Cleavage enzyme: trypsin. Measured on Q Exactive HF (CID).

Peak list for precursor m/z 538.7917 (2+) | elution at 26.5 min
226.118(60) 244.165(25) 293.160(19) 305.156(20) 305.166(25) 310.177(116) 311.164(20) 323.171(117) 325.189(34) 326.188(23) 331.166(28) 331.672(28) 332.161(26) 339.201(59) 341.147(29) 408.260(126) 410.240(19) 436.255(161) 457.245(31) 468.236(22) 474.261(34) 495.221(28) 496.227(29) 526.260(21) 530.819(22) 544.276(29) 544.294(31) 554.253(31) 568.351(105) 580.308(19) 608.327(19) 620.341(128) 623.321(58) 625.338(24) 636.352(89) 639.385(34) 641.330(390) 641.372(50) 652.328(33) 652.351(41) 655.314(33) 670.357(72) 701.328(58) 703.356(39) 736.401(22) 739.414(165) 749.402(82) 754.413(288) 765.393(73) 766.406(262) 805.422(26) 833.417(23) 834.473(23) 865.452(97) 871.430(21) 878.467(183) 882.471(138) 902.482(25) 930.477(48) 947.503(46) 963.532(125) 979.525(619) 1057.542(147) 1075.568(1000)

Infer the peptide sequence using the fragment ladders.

Since the precursor at m/z 538.7917 has charge 2+, its neutral mass is 1075.569 Da.

The y-ion series, read from the C-terminus, with a start of 19.018 (water plus a proton):
y2 310.177: +291.159 = a mass that would fit K + Y
y3 457.245: +147.068 = F
y4 544.276: +87.031 = S
y5 641.330: +97.054 = P
y6 754.413: +113.083 = L/I
y7 882.471: +128.058 = Q
y8 979.525: +97.054 = P
MH+ - last y ion: 97.05 = P

b ions in order from the N-terminus, measured from a proton (1.007):
b? 323.171: +322.164 = an unassigned stretch
b? 436.255: +113.084 = L/I
b? 620.341: +184.086 = a mass that would fit P + S
b? 930.477: +310.136 = a mass that would fit F + Y
The last b ion falls 128.09 short of MH+ minus water, which corresponds to K

Across the two ladders, b 930.477 to the complement of y 310.177: 163.07 = Y

It matches PPQLPSFYK, which is 1075.570 Da by calculation. The steps do not tell L from I, so the letters chosen there are not shown by the ladders.

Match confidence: 0.99
Fragment ions: 226.118 -> PQ internal, 310.177 -> y2, 323.171 -> b3, 332.161 -> PSF internal, 339.201 -> PQL internal, 408.260 -> a4, 436.255 -> b4, 457.245 -> y3, 495.221 -> PSFY internal, 544.276 -> y4, 620.341 -> b6, 623.321 -> y5-H2O, 641.330 -> y5, 670.357 -> PQLPSF internal, 736.401 -> y6-H2O, 749.402 -> b7-H2O, 754.413 -> y6, 865.452 -> y7-NH3, 882.471 -> y7, 902.482 -> a8, 930.477 -> b8, 979.525 -> y8